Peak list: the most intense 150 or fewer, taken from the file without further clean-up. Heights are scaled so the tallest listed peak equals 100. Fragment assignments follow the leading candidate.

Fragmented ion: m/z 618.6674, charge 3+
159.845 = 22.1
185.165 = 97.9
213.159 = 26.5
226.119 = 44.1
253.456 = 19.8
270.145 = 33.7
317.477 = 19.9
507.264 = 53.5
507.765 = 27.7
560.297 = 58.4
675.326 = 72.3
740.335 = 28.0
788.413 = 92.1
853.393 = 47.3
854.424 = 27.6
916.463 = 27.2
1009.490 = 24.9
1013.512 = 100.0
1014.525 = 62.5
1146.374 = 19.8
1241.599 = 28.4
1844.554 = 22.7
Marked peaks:
- 560.297: y4
- 675.326: y5 +D
- 788.413: y6 +L
- 916.463: y7 +Q
- 1013.512: y8 +P
- 507.264: y8(2+)
- 1241.599: y10 +NN
- 213.159: b2 +IV
- 185.165: a2
- 226.119: int. PQ
- 507.765: y8(2+) isotope
Proposed peptides:
1. IVSTVLNNPQLDAQWR (prob. 90%)
Mods: none | Chemical formula: C82H132N24O25 | Error: +0.4 ppm | Bond coverage: 7 of 15 | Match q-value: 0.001 | Protein: Aspartate aminotransferase (RvY_15021-1, A0A1D1VTB8) | Observed mass: 1852.980 Da

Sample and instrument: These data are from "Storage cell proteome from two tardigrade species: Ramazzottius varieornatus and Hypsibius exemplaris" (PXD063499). Species listed for the study: Ramazzottius varieornatus and Hypsibius exemplaris. Protein digestion was performed with trypsin. Instrument: Orbitrap Exploris 480, HCD.